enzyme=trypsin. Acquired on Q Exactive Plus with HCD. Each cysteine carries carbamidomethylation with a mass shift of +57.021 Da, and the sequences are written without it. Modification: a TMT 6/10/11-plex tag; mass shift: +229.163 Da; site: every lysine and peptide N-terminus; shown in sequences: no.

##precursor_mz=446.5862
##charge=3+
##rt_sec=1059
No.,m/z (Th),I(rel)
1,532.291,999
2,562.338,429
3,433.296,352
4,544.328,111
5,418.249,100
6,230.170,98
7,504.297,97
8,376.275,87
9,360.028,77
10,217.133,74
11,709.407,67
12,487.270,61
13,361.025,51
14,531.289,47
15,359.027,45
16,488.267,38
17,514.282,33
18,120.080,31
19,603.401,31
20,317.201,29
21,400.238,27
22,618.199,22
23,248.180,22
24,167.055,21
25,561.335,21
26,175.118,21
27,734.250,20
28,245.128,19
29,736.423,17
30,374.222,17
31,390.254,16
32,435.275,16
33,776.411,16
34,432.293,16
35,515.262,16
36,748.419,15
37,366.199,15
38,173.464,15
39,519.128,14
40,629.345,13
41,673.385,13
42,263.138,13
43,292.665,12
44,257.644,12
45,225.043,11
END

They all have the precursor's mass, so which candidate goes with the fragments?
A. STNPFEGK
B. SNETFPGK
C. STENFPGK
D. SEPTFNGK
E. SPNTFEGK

Final answer: A, STNPFEGK. Per candidate, the matched b and y ions number 9 for A, 3 for B, 4 for C, 3 for D and 7 for E.

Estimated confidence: very strong
Interpreted peaks: {"y1": 376.275, "y2": 433.296, "y3": 562.338, "y4": 709.407, "b1": 317.201, "b2": 418.249, "b3": 532.291, "b4": 629.345, "b5": 776.411, "y3-18": 544.328, "b2-18": 400.238, "b3-18": 514.282, "b3-17": 515.262, "a2": 390.254, "a3": 504.297, "a5": 748.419, "internal PF-28": 217.133, "internal PF": 245.128, "F immonium": 120.080, "cleaved tag": 230.170}